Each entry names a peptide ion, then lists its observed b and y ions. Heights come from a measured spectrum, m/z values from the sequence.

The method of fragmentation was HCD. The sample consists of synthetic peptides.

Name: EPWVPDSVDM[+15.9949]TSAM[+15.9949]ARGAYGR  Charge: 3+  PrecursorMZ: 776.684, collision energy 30
• 1051.475;2 = y19^2+
• 910.430;2 = b8
• 908.901;100 = y17^2+
• 860.375;6 = y16^2+
• 802.861;15 = y15^2+
• 759.345;7 = y14^2+
• 709.811;6 = y13^2+
• 652.298;7 = y12^2+
• 528.256;2 = y10^2+
• 512.250;5 = b4
• 466.241;11 = y4
• 413.182;10 = b3
• 227.103;2 = b2
• 175.119;2 = y1

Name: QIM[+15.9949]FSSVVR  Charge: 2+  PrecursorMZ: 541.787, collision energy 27
• 954.508;6 = y8
• 841.424;64 = y7
• 694.388;100 = y6
• 547.320;72 = y5
• 477.758;9 = y8^2+
• 460.288;34 = y4
• 421.215;27 = y7^2+
• 373.256;7 = y3
• 274.187;10 = y2
• 242.150;17 = b2
• 175.119;24 = y1

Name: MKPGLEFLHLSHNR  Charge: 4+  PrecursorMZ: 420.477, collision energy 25
• 1023.548;1 = y8
• 876.480;1 = y7
• 803.412;1 = b7
• 763.396;5 = y6
• 710.378;5 = y12^2+
• 661.852;28 = y11^2+
• 656.344;1 = b6
• 633.341;7 = y10^2+
• 627.339;4 = b11^2+
• 626.337;14 = y5
• 576.799;14 = y9^2+
• 527.301;1 = b5
• 516.620;21 = y13^3+
• 513.253;17 = y4
• 512.278;18 = y8^2+
• 473.921;100 = y12^3+
• 441.570;1 = y11^3+
• 438.744;8 = y7^2+
• 426.221;5 = y3
• 422.563;1 = y10^3+
• 414.217;1 = b4
• 384.868;1 = y9^3+
• 382.202;18 = y6^2+
• 351.857;1 = b9^3+
• 341.854;3 = y8^3+
• 328.675;1 = b6^2+
• 313.672;4 = y5^2+
• 292.831;1 = y7^3+
• 289.162;2 = y2
• 264.154;1 = b5^2+
• 260.143;6 = b2
• 257.130;2 = y4^2+
• 255.137;1 = y6^3+
• 213.614;1 = y3^2+
• 175.119;2 = y1